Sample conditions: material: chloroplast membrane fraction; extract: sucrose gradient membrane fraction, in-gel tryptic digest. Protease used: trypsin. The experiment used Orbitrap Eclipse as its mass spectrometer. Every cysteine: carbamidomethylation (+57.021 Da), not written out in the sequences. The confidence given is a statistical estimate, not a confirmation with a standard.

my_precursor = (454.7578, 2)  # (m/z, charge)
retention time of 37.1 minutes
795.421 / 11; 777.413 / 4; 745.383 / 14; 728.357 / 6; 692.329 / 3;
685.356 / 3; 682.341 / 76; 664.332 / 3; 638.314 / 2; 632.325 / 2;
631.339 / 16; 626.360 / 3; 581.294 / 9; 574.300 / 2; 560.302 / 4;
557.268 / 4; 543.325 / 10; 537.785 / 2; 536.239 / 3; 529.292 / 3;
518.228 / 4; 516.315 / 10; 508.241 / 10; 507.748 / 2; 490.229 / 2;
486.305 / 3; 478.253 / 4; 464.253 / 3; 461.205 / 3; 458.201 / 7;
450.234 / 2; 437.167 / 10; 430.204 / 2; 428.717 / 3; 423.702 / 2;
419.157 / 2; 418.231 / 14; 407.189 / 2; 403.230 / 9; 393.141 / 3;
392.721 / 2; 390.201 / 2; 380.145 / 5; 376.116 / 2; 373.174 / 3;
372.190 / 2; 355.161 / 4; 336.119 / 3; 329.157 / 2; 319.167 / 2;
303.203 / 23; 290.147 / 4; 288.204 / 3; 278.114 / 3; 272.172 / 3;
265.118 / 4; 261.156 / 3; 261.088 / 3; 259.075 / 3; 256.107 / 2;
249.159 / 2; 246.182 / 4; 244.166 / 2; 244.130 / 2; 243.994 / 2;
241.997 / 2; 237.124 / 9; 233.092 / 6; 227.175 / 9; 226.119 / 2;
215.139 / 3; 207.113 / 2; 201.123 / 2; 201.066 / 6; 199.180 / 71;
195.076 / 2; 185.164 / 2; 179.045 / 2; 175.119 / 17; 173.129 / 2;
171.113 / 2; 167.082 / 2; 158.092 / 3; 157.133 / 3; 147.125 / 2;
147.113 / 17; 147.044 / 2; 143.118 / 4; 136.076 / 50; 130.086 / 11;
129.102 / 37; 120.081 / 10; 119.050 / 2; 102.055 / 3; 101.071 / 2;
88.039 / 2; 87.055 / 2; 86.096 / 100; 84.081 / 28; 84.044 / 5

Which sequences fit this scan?
LITYDGVK - confident

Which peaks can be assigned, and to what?
86.096 L/I immonium
682.341 y(6)+
199.180 a(2)+
136.076 Y immonium
129.102 y(1)-H2O+
84.081 K-NH3 immonium
303.203 y(3)+
147.113 y(1)+
418.231 y(4)+
795.421 y(7)+
130.086 y(1)-NH3+
437.167 internal TYDG
237.124 internal TY-CO
227.175 b(2)+
581.294 y(5)+
380.145 internal TYD
246.182 y(2)+
777.413 y(7)-H2O+
265.118 internal TY
336.119 internal YDG
664.332 y(6)-H2O+
215.139 internal IT
88.039 D immonium